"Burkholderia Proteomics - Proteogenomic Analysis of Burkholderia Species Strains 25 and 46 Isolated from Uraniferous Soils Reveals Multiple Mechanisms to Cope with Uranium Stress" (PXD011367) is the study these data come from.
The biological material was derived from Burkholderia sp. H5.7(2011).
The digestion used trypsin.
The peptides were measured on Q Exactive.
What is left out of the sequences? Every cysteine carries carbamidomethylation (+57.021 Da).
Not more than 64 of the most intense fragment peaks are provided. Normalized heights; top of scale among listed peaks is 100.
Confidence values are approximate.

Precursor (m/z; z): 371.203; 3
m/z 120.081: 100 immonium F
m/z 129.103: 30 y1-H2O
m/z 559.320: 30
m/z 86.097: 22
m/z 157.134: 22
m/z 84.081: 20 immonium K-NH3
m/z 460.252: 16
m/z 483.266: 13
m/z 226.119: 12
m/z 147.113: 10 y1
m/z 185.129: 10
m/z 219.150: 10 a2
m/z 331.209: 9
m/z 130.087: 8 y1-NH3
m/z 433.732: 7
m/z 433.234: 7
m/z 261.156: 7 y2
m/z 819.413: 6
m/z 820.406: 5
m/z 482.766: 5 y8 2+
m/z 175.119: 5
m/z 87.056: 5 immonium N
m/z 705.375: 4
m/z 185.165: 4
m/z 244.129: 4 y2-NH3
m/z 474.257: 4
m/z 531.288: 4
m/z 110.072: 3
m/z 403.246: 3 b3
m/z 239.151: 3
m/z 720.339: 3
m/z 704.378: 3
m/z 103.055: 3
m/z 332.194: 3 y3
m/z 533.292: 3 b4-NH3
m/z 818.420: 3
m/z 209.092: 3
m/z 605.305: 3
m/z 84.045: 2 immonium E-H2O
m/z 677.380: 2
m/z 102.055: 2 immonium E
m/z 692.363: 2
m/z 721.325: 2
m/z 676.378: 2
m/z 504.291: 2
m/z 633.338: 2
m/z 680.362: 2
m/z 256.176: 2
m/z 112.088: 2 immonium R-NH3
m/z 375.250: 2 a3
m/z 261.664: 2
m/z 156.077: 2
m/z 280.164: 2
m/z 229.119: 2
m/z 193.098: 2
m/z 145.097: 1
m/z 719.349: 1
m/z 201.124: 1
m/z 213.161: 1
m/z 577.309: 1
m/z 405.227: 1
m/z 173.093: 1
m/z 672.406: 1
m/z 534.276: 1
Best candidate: FVRFETANK
Assignment confidence: secure
Formula: C51H78N14O14 | Monoisotopic mass: 1110.5822 Da | Bonds covered: 5 of 8 | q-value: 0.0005 | Measured neutral mass: 1110.587 Da | Residues whose order the peaks leave open: V2-R3, F4-T6